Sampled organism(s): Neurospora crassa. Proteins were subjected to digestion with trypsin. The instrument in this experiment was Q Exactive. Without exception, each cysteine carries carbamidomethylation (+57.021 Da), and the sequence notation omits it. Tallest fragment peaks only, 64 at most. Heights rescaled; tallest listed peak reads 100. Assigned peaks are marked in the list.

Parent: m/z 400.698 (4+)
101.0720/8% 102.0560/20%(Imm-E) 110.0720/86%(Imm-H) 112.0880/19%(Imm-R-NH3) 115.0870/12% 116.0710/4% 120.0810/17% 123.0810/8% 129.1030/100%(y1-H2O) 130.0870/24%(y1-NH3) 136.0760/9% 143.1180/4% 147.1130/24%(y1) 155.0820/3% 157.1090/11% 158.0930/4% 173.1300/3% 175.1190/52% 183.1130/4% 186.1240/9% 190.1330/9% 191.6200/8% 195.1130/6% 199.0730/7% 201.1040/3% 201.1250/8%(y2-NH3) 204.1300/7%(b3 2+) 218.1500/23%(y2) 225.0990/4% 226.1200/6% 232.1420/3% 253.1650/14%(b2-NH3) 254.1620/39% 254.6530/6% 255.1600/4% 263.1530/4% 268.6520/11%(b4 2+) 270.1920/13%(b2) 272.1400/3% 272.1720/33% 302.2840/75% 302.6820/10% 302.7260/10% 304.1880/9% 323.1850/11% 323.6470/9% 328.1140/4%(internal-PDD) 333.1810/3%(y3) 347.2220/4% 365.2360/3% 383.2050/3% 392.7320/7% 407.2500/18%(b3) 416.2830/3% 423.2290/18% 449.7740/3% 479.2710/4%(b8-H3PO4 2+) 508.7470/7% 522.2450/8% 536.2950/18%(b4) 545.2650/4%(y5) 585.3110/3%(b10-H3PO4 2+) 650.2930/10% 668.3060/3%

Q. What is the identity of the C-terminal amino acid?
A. Lysine, written K.

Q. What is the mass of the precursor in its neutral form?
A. 1598.763 Da, calculated as (m/z − 1.00728) × 4.

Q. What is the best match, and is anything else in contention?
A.
  LRHEVPRS[Phospho]PDDAK - 0.99

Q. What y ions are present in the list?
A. y1, y2, y3 and y5.